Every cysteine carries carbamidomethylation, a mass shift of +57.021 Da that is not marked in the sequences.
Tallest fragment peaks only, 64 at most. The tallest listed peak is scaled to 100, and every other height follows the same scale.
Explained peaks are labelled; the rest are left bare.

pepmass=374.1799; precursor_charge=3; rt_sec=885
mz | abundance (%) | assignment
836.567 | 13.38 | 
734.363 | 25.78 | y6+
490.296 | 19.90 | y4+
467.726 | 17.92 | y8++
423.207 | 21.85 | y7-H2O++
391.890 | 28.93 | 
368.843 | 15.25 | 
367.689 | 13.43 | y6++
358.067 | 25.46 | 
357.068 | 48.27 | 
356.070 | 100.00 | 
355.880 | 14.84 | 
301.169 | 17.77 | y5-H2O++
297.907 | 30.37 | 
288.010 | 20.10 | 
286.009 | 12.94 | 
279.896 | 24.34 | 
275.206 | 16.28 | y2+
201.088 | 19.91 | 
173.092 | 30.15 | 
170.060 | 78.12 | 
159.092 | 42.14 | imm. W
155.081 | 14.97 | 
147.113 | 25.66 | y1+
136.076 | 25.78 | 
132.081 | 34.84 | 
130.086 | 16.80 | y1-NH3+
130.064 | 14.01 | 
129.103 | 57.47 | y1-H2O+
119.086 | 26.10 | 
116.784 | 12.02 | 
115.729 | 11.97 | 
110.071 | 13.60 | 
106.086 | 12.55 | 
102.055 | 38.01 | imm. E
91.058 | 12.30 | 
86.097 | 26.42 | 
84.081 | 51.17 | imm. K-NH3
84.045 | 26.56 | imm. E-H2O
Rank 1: WAEDESQKK (confidence 0.99)
Chemical formula: C48H73N13O18; Calculated monoisotopic mass: 1119.5197 Da; Error: -1.6 ppm; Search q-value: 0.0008

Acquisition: The sample was obtained from Bacillus atrophaeus ATCC 9372. Recorded for this sample: strain: ATCC 9372; material: spores; extract: SDS-PAGE single band, trypsin digest. The digest was prepared with trypsin. Acquired on Q Exactive HF.